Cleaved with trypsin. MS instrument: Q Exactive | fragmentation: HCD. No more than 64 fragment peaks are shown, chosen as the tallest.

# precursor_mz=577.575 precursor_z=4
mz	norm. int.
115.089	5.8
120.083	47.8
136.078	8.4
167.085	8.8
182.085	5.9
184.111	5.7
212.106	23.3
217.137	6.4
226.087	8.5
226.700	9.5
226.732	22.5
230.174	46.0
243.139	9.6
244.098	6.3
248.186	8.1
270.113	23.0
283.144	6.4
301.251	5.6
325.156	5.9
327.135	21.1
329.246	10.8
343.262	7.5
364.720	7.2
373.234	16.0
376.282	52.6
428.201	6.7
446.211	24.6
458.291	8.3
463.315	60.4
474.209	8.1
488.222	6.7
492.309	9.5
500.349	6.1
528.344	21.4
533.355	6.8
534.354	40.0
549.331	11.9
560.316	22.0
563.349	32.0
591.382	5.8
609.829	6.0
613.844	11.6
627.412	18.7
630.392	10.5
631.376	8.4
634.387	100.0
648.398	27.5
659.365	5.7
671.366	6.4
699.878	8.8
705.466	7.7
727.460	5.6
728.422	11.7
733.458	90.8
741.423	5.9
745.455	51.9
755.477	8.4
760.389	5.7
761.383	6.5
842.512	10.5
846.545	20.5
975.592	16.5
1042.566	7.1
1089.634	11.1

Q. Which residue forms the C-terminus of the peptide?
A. Lysine (K).

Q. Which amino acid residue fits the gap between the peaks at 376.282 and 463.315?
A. A difference of 87.033 is observed; it matches serine (S), residue mass 87.032.

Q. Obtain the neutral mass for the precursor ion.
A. That works out to 2306.271 Da: (m/z − 1.00728) × 4.

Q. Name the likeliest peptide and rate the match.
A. {"[TMT6plex]-VYAAVLENPGDGFPNASK[TMT6plex]": "99%"}

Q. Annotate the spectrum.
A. 120.083 is imm. F | 136.078 is imm. Y | 184.111 is int NP-CO | 212.106 is int NP | 226.087 is int EN-H2O | 230.174 is intact tag | 243.139 is int LE | 244.098 is int EN | 270.113 is int PGD | 283.144 is int PNA | 301.251 is a1 | 327.135 is int PGDG | 329.246 is b1 | 364.720 is y5-NH3^2+ | 373.234 is y5^2+ | 376.282 is y1 | 463.315 is y2 | 474.209 is int PGDGF | 492.309 is b2 | 534.354 is y3 | 563.349 is b3 | 609.829 is y10^2+ | 630.392 is y4-H2O | 631.376 is y4-NH3 | 634.387 is b4 | 648.398 is y4 | 705.466 is a5 | 728.422 is y5-NH3 | 733.458 is b5 | 745.455 is y5 | 846.545 is b6 | 975.592 is b7 | 1089.634 is b8